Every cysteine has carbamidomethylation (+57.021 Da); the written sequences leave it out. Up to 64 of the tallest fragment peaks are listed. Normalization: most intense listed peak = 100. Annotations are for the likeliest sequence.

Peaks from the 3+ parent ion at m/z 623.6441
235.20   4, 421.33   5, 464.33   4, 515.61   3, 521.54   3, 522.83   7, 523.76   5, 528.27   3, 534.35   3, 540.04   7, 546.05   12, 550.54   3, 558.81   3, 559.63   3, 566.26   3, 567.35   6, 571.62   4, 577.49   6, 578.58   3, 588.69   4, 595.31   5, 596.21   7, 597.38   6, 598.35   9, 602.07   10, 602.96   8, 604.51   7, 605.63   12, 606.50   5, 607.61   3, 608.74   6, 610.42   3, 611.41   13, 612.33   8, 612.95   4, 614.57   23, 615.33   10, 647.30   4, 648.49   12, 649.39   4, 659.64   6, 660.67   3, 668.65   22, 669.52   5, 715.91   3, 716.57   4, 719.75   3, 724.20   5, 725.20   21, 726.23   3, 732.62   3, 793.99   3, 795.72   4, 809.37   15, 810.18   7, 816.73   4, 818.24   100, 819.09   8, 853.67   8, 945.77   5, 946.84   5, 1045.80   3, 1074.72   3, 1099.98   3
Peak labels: 235.20 = b2, 421.33 = b3, 464.33 = y4, 534.35 = b4, 546.05 = y14^3, 567.35 = y10^2, 611.41 = b10^2, 648.49 = y6, 649.39 = y6 M+1, 668.65 = y12^2, 725.20 = y13^2, 809.37 = y14-17^2 or y14-18^2, 818.24 = y14^2, 853.67 = y15^2
Call: YAWLTTHNSFAISTEK
Confidence: 0.99
Runners-up: none in contention
Elemental formula: C86H125N21O26
Share of listed intensity explained: 46%
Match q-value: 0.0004
Measured neutral mass: 1867.910 Da

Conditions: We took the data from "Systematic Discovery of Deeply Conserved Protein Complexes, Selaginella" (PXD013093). Source species: Selaginella moellendorffii. Recorded for this sample: run type: fraction series; material: green tissue; extract: native protein extract, size exclusion chromatography; fraction: SEC fraction 30. Enzyme: trypsin. These spectra were measured on Orbitrap Fusion Lumos. Fragment tolerance: 0.5 m/z.